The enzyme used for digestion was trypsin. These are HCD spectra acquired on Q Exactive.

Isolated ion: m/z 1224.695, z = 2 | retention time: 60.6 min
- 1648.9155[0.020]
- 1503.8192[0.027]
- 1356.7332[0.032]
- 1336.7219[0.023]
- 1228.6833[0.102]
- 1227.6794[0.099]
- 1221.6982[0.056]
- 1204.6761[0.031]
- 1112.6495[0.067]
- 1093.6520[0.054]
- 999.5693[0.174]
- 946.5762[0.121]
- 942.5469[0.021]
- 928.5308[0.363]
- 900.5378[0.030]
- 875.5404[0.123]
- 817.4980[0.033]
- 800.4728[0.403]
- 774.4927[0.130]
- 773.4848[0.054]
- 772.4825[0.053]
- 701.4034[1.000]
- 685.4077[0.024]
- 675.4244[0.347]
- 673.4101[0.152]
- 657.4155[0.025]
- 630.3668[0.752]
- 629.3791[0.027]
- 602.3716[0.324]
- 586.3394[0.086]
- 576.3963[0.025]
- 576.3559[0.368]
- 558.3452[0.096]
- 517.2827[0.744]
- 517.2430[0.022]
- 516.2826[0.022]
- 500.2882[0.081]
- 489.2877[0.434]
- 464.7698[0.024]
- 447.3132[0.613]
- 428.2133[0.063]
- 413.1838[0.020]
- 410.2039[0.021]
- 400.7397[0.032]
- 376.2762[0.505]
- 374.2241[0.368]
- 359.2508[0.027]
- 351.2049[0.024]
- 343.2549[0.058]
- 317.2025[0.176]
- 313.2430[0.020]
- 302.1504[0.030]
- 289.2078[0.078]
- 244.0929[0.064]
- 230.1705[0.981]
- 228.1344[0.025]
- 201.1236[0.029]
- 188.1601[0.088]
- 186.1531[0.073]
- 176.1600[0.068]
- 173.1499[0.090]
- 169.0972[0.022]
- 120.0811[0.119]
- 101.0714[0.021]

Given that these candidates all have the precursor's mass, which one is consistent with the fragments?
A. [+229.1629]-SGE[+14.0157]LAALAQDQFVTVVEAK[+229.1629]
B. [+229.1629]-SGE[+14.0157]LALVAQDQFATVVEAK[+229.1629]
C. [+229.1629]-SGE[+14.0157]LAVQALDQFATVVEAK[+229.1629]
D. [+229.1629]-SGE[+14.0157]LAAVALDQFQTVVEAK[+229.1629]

[+229.1629]-SGE[+14.0157]LAVQALDQFATVVEAK[+229.1629] (C).

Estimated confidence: 0.90
Fragment annotation:
* 376.2762 = y(1)
* 447.3132 = y(2)
* 576.3559 = y(3)
* 675.4244 = y(4)
* 774.4927 = y(5)
* 875.5404 = y(6)
* 946.5762 = y(7)
* 1093.6520 = y(8)
* 1221.6982 = y(9)
* 1336.7219 = y(10)
* 1648.9155 = y(13)
* 317.2025 = b(1)
* 374.2241 = b(2)
* 517.2827 = b(3)
* 630.3668 = b(4)
* 701.4034 = b(5)
* 800.4728 = b(6)
* 928.5308 = b(7)
* 999.5693 = b(8)
* 1112.6495 = b(9)
* 1227.6794 = b(10)
* 359.2508 = y(1)-NH3
* 558.3452 = y(3)-H2O
* 657.4155 = y(4)-H2O
* 1204.6761 = y(9)-NH3
* 1503.8192 = y(12)-NH3
* 289.2078 = a(1)
* 489.2877 = a(3)
* 602.3716 = a(4)
* 673.4101 = a(5)
* 772.4825 = a(6)
* 900.5378 = a(7)
* 201.1236 = internal TV
* 228.1344 = internal VQ
* 244.0929 = internal DQ
* 428.2133 = internal QALD
* 101.0714 = immonium Q
* 120.0811 = immonium F
* 230.1705 = intact tag
* 1228.6833 = b(10) isotope